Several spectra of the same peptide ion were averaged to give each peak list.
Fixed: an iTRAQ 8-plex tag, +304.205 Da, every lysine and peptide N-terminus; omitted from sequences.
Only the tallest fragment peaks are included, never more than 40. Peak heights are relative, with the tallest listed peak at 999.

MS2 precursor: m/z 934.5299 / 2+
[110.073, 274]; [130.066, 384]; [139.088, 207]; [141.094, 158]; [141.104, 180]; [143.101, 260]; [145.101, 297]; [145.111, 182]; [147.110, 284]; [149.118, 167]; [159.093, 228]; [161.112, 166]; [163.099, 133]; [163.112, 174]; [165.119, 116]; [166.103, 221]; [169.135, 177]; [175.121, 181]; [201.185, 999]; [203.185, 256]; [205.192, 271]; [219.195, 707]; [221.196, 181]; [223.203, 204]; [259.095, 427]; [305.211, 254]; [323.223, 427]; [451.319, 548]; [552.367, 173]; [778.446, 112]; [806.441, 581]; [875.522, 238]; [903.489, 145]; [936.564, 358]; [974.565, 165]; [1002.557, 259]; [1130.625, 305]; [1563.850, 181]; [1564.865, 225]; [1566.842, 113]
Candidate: Q[Gln->pyro-Glu]LYNPVQWTK - secure, 99%
Modified residues: cyclisation to pyroglutamate on Q1 | Molecular formula: C74[13C]14H134N20[15N]2O22 | Bonds covered: 6 of 9 | Taxon: Escherichia coli | Order taken from the database: Q1-N4
Fragment assignments: imm(W) = 159.093 | intact tag = 305.211 | y1 = 451.319 | y2 = 552.367 | a4 = 778.446 | b4 = 806.441 | b5 = 903.489 | a6 = 974.565 | b6 = 1002.557 | b7 = 1130.625

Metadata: organism=Escherichia coli. Fragmentation | HCD.